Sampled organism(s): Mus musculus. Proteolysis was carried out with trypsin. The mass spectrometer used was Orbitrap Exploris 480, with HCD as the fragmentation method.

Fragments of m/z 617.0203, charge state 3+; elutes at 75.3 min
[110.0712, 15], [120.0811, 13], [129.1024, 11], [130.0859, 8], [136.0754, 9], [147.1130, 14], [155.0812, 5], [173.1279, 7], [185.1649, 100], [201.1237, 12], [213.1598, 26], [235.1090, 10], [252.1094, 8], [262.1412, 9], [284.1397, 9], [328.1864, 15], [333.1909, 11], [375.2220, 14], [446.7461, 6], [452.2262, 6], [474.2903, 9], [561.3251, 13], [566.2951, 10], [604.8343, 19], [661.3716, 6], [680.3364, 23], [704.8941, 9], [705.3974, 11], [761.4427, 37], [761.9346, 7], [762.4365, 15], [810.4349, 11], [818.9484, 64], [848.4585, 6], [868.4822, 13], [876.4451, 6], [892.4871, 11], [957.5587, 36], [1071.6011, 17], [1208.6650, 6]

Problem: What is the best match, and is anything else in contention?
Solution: LVDISLHNPVSISVLDK
How sure: very high

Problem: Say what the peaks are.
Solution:
- 185.1649: a2
- 818.9484: y15(2+)
- 761.4427: y7
- 957.5587: y9
- 213.1598: b2
- 604.8343: y11(2+)
- 1071.6011: y10
- 328.1864: b3
- 110.0712: H immonium
- 375.2220: y3
- 147.1130: y1
- 868.4822: y16(2+)
- 561.3251: y5
- 201.1237: internal IS
- 705.3974: y13(2+) M+1
- 129.1024: y1-H2O
- 892.4871: b8
- 810.4349: y15-NH3(2+)
- 704.8941: y13(2+)
- 262.1412: y2
- 474.2903: y4
- 252.1094: internal HN
- 130.0859: y1-NH3
- 173.1279: internal IS-CO
- 1208.6650: y11
- 452.2262: internal SLHN
- 446.7461: b8(2+)
- 661.3716: y12(2+)

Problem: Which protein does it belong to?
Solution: ATP-dependent DNA helicase DDX31 (Ddx31, Q6NZQ2), residues 305 to 321.